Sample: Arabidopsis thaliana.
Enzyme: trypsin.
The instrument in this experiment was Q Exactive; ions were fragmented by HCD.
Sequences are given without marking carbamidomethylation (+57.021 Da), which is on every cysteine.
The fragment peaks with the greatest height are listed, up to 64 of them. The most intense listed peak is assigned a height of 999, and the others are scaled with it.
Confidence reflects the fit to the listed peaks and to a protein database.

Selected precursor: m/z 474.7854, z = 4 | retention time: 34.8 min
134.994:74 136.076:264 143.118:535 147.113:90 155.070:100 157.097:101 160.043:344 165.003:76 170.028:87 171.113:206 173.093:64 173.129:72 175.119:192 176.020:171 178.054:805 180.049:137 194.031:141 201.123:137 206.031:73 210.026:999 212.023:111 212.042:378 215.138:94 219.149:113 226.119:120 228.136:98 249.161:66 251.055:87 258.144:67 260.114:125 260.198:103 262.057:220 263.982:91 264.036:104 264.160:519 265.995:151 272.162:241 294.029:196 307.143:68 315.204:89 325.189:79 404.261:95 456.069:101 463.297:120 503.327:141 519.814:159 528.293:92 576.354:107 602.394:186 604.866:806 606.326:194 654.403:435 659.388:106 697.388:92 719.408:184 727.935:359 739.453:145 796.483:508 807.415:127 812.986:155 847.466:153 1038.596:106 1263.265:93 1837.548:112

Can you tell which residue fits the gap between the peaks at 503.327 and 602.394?
Here the gap is 99.067, a match for valine (V) with its residue mass of 99.068.

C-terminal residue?
Residue: arginine (R).

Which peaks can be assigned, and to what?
{"175.119": "y1 +R", "404.261": "y3 +TK", "503.327": "y4 +V", "602.394": "y5 +V", "739.453": "y6 +H", "796.483": "y7 +G", "519.814": "y9++ +NK", "576.354": "y10++ +L", "604.866": "y11++ +G", "654.403": "y12++ +V", "727.935": "y13++ +F", "812.986": "y15++ +GL", "171.113": "b2 +VA", "272.162": "b3 +T", "719.408": "y13-NH3++", "143.118": "a2"}

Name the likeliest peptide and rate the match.
VATGLFVGLNKGHVVTKR, 99%

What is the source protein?
Large ribosomal subunit protein eL36x (RPL36C, Q9LZ57), residues 2 to 19 (other genes whose proteins hold it: 1).

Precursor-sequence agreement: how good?
The error is +1.0 ppm relative to the theoretical m/z of 474.7849.

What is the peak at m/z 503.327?
That's y4 at m/z 503.327, in other words the last 4 residues (VTKR), charge 1+.

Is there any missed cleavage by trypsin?
Yes, 2: after K11 and K17.